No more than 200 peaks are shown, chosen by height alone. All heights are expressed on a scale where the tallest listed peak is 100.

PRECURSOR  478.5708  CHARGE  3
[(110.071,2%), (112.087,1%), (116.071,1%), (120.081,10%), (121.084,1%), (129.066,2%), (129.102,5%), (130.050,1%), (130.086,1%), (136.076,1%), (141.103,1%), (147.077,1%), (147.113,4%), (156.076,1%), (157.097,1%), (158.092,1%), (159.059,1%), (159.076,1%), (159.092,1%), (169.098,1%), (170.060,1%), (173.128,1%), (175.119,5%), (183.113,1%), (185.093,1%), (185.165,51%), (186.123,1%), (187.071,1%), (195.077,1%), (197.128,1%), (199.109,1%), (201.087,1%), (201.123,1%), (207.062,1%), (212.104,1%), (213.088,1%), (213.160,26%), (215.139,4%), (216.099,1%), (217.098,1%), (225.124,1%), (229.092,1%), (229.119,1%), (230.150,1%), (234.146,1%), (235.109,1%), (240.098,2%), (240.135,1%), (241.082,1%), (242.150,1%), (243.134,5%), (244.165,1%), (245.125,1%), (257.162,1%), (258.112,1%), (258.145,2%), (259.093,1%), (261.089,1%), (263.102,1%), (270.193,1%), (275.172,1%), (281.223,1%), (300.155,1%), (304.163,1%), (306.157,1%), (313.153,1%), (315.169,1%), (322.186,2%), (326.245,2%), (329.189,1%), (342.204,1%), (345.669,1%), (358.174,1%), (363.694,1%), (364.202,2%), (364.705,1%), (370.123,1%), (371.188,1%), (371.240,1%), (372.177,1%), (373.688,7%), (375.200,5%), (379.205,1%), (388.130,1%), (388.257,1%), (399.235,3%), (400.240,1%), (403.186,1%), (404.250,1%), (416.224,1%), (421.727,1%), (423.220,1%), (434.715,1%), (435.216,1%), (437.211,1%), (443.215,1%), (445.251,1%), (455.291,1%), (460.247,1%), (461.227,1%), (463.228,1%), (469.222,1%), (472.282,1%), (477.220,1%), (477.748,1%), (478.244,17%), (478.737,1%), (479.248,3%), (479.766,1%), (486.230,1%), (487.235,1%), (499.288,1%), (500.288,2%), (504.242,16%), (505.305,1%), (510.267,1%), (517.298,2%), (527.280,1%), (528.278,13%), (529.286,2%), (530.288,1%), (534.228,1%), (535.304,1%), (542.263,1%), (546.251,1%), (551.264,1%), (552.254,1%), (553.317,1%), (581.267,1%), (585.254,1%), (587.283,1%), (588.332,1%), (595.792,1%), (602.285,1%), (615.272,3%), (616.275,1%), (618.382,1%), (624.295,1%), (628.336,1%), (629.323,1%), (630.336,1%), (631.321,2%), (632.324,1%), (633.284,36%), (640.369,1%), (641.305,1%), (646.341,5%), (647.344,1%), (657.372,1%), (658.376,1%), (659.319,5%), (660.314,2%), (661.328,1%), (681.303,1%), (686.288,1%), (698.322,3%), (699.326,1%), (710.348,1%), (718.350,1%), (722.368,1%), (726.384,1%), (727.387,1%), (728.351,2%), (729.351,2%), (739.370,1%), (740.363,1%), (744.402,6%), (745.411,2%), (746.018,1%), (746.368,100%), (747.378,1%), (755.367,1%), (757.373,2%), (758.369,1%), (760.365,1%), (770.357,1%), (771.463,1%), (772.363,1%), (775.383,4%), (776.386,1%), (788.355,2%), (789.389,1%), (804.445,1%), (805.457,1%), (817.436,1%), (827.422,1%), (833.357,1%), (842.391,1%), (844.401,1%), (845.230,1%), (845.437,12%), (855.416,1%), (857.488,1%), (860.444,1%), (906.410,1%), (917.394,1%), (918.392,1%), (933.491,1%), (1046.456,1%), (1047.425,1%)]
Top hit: RIEEMEEELQK (prob. 90%)
Molecular formula: C59H100N16O23S; Calculated mass: 1432.6868 Da; Precursor mass error: +2.6 ppm; Intensity explained: 14%; Backbone bonds with an ion: 9 of 10; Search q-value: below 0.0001; Source protein: Transport and Golgi organization protein 1 homolog (Mia3, Q8BI84); Precursor neutral mass: 1432.691 Da; Order taken from the database: R1-I2
Annotation:
mz,ion
528.278,b4
129.102,y1-H2O
659.319,b5
646.341,y5
775.383,y6
147.113,y1
399.235,b3
788.355,b6
258.145,y2-NH3
757.373,y6-H2O
517.298,y4
529.286,b4 M+1
631.321,a5
130.086,y1-NH3
275.172,y2
388.257,y3
647.344,y5 M+1
776.386,y6 M+1
628.336,y5-H2O
641.305,b5-H2O
270.193,b2
632.324,a5 M+1
257.162,y2-H2O
499.288,y4-H2O
510.267,b4-H2O
760.365,a6
530.288,b4 M+2
371.240,a3
400.240,b3 M+1
770.357,b6-H2O
112.087,Imm-R-NH3

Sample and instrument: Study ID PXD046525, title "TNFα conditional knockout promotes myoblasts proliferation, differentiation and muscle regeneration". The origin of the sample is Mus musculus. The sample: material: primary myoblasts; genotype: floxed control (Tnf flox); time: 2 days differentiation; extract: cytoplasmic protein fraction. Peptides were produced with trypsin as the protease. The fragmentation method was HCD, and the measurements were made on Orbitrap Exploris 480.